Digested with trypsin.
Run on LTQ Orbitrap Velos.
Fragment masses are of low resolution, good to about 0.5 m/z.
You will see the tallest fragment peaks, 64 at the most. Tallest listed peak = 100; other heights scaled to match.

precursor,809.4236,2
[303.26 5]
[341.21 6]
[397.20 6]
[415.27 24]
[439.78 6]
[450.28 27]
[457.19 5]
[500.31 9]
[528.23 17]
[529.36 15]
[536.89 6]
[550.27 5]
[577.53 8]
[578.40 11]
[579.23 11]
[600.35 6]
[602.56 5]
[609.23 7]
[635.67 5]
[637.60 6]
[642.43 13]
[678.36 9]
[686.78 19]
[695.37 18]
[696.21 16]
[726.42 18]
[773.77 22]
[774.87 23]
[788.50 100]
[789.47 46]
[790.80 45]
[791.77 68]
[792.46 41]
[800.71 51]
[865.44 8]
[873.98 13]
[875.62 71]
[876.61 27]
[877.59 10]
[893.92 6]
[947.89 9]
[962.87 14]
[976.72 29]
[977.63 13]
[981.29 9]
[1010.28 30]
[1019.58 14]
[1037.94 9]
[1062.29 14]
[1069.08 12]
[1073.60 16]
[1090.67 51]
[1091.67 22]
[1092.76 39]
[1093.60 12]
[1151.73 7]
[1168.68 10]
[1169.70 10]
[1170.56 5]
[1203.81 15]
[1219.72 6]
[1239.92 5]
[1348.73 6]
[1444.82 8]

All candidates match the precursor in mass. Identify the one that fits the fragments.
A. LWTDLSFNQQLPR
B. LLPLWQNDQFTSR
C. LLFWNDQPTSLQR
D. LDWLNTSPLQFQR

Selected: D, LDWLNTSPLQFQR. Matched ions (b and y): 2 for A, 2 for B, 5 for C and 14 for D.

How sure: 99%
Annotated peaks: y6 788.50, y7 875.62, parent-H2O++ 800.71, y9 1090.67, y6 M+1 789.47, y8 976.72, y3 450.28, y7 M+1 876.61, b3 415.27, y9 M+1 1091.67, b6-NH3 726.42, y11++ 695.37, b4 528.23, y9-NH3 1073.60, y10 1203.81, b5 642.43, y8 M+1 977.63, y4 578.40, b10 1168.68, a4 500.31, b10-NH3 1151.73, y9-H2O++ 536.89, b3-H2O 397.20, y2 303.26, y10++ 602.56